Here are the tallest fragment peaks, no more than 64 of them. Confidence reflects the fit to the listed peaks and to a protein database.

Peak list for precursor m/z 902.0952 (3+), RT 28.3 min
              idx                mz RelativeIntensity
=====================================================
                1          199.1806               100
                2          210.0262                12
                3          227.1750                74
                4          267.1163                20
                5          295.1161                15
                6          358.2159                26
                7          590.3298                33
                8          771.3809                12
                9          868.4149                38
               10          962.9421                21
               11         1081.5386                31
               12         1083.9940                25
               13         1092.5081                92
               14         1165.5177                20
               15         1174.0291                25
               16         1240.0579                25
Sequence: LIMYPYNENNENKNVYDSTLNR
Confidence in the match: high, 90%
Modified residues: none
Matched intensity: 82%
Bond coverage: 6 of 21
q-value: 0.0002
Marked peaks: a2 199.1806; b2 227.1750; b3 358.2159; y5 590.3298; y7 868.4149; y9 1081.5386; y18-NH3++ 1083.9940; y18++ 1092.5081; y19-NH3++ 1165.5177; y19++ 1174.0291

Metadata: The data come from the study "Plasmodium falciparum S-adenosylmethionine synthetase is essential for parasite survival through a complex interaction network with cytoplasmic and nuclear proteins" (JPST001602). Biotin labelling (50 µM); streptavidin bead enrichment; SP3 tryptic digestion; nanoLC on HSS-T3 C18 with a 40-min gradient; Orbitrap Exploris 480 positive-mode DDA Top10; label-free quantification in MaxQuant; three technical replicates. The proteins underwent trypsin digestion. For these spectra the fragmentation method was HCD.